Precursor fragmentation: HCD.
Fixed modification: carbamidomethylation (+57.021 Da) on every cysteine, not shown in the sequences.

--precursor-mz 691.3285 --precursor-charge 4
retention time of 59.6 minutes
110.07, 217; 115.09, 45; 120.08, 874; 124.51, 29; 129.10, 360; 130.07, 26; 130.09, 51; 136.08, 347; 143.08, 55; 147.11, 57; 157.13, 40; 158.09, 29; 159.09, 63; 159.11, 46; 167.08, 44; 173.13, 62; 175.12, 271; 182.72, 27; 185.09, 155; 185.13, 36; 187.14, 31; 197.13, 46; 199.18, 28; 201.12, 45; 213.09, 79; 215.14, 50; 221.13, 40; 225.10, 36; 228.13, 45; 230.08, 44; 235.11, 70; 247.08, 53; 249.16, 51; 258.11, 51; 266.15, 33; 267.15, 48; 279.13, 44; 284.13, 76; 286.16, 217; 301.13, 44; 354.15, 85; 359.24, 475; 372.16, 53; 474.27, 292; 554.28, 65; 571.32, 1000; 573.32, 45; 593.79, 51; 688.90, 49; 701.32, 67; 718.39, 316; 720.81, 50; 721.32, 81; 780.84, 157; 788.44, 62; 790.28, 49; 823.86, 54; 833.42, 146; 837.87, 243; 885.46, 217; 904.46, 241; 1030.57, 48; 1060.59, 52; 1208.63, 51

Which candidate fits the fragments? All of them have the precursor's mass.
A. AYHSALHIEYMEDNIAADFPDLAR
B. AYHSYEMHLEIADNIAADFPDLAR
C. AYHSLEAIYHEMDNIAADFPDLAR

AYHSLEAIYHEMDNIAADFPDLAR, labeled C. Looking at matched b and y ions, we get 12 for A, 12 for B and 14 for C.

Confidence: firm
Assigned peaks:
m/z 571.32: y5+
m/z 120.08: Imm-F
m/z 359.24: y3+
m/z 136.08: Imm-Y
m/z 718.39: y6+
m/z 474.27: y4+
m/z 175.12: y1+
m/z 837.87: b14++
m/z 904.46: y8+
m/z 885.46: b8+
m/z 110.07: Imm-H
m/z 286.16: y5++
m/z 780.84: b13++
m/z 185.09: internal-PD-CO
m/z 833.42: y7+
m/z 354.15: b3-H2O+
m/z 213.09: internal-PD
m/z 235.11: b2+
m/z 701.32: b6+
m/z 554.28: y5-NH3+
m/z 173.13: internal-SL-CO
m/z 143.08: internal-AA
m/z 372.16: b3+
m/z 247.08: internal-MD
m/z 258.11: internal-AAD
m/z 228.13: internal-NI
m/z 115.09: internal-AA-CO
m/z 201.12: internal-SL
m/z 301.13: internal-YH
m/z 230.08: internal-DN
m/z 157.13: internal-AI-CO
m/z 185.13: internal-AI
m/z 225.10: internal-HS
m/z 158.09: y1-NH3+